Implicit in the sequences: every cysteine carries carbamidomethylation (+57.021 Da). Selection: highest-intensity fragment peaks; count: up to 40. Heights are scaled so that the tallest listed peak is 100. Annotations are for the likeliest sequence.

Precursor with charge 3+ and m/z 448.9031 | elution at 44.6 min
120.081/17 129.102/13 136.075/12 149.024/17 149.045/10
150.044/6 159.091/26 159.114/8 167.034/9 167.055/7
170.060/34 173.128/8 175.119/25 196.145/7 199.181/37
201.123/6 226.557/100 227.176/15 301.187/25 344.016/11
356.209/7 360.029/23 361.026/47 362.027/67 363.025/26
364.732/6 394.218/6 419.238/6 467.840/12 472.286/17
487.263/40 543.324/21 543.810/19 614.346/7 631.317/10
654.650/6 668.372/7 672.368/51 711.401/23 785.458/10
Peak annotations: 175.119 is y1 | 419.238 is y3 | 631.317 is y5 | 394.218 is y6²⁺ | 487.263 is y8²⁺ | 543.810 is y9²⁺
Possible identities:
1. EELSVRPDLMR, highly likely, 90%
PTMs: none; Chemical formula: C56H97N17O19S; Theoretical neutral mass: 1343.6867 Da; Precursor error: +0.5 ppm; Backbone bonds with an ion: 6 of 10; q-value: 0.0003; Order not fixed by the main ion series: S4-V5, P7-D8, L9-M10

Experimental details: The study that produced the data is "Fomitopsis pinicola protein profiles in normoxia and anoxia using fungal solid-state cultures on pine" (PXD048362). Source species: Fomitopsis pinicola. Proteolysis: trypsin. The peptides were measured on Orbitrap Exploris 480.